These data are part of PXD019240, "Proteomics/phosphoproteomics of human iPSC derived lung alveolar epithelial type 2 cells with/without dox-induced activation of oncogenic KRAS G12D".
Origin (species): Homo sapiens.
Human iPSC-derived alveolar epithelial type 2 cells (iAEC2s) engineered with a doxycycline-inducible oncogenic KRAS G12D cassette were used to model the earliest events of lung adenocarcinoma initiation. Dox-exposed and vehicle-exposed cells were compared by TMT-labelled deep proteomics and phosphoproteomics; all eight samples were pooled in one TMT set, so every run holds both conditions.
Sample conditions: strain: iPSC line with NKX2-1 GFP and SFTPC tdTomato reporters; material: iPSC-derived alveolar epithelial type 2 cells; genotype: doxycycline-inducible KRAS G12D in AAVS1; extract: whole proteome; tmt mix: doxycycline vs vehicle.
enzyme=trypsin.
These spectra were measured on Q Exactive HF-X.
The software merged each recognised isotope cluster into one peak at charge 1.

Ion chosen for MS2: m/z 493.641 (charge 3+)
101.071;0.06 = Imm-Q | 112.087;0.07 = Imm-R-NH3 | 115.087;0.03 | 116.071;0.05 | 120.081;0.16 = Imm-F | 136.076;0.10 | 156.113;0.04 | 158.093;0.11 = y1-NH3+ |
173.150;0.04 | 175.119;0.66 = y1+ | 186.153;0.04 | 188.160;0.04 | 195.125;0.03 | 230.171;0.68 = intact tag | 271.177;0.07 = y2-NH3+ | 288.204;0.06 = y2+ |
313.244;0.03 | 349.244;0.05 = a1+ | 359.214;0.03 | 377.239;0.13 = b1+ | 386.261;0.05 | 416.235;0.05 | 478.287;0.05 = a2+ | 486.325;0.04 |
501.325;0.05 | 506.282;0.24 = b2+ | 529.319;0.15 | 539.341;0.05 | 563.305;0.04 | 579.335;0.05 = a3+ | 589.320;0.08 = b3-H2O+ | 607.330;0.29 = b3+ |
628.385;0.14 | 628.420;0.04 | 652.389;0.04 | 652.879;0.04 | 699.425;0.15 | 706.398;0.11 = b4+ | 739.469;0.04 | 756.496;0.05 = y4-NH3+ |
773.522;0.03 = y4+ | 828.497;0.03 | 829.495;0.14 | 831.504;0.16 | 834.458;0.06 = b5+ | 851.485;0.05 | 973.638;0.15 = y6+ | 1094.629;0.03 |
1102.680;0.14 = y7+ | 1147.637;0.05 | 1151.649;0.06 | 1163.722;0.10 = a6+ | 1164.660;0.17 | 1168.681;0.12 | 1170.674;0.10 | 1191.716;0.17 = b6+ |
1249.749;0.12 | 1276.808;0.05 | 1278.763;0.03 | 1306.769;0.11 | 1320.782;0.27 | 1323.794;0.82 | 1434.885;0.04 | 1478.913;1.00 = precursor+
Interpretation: [+229.1629]-FETVQK[+229.1629]LR (confidence 99%)
Molecular formula: C62[13C]8H117N15[15N]2O17; Monoisotopic mass: 1477.9022 Da; Explained intensity: 56%; Bonds covered: 7 of 7; From protein: Copine-1 (CPNE1, Q99829); Residues: 68-75; Residues the ladder does not order: none